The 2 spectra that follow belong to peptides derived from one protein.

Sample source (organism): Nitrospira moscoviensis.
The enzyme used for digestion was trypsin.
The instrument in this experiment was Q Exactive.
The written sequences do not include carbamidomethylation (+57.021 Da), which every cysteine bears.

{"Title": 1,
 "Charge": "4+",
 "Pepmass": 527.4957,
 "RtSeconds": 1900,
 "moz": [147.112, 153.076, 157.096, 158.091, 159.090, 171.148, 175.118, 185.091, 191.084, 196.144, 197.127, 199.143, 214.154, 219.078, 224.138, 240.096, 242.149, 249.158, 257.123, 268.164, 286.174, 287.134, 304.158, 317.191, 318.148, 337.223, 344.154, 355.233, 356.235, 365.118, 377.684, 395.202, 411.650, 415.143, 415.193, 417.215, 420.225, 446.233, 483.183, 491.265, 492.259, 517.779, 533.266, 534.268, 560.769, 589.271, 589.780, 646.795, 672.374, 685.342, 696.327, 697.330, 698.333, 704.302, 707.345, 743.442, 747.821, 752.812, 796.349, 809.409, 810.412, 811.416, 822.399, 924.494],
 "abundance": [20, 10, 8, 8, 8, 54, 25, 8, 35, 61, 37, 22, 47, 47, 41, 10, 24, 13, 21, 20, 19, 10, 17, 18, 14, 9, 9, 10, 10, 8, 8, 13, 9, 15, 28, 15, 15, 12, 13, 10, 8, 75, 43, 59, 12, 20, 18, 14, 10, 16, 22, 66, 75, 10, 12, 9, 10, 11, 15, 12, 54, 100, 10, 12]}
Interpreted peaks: y1 +K (147.112), y3 +CL (420.225), y4 +A (491.265), y6 +GH (685.342), y7 +H (822.399), y10++ +PSN (560.769), y11++ +G (589.271), y12++ +D (646.795), y13++ +D (704.302), y14++ +S (747.821), y15++ +P (796.349), b2 +VV (199.143), b3 +S (286.174), b4 +M (417.215), b3-H2O (268.164), a2 (171.148)
Proposed sequence: VVSMVPSDDGPSNHGHACLK (almost certain)

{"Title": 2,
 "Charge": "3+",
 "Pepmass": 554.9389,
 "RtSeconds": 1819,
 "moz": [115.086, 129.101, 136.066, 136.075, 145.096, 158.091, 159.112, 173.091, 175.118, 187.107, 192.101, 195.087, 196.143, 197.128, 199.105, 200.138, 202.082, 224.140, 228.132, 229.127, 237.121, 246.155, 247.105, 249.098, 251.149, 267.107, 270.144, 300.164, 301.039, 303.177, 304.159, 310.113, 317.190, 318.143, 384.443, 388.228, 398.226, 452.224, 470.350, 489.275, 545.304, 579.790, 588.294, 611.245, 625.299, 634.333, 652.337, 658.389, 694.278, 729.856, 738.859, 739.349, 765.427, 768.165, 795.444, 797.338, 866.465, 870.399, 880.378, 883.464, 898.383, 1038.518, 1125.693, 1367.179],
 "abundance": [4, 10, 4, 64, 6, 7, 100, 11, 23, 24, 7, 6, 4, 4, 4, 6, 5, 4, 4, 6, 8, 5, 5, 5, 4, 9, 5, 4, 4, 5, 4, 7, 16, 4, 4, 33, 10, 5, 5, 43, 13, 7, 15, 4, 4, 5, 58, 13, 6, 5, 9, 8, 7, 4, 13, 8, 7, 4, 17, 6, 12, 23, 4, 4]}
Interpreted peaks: y1 +R (175.118), y2 +A (246.155), y3 +A (317.190), y4 +A (388.228), y5 +T (489.275), y6 +Y (652.337), y7 +I (765.427), y8 +T (866.465), y10 +GD (1038.518), y11++ +H (588.294), y14++ +TAE (738.859), b2 +SV (187.107), b6 (625.299), b8 +GD (797.338), b9 +T (898.383), y1-NH3 (158.091), y2-NH3 (229.127), y3-NH3 (300.164), y6-H2O (634.333), y14-H2O++ (729.856), b3-H2O (270.144), b9-H2O (880.378), a2 (159.112), TA-CO internal (145.096), TA internal (173.091), HG internal (195.087), EH-H2O internal (249.098), EH internal (267.107), HGD internal (310.113), imm Y (136.075)
Proposed sequence: SVTAEHGDTIYTAAAR (almost certain)

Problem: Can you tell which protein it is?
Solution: Formate dehydrogenase, alpha subunit (fdsA, A0A0K2GHV6).

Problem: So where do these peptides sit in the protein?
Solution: SVTAEHGDTIYTAAAR (9-24), VVSMVPSDDGPSNHGHACLK (243-262).

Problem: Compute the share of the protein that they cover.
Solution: They account for 36 of the protein's 916 residues (4%).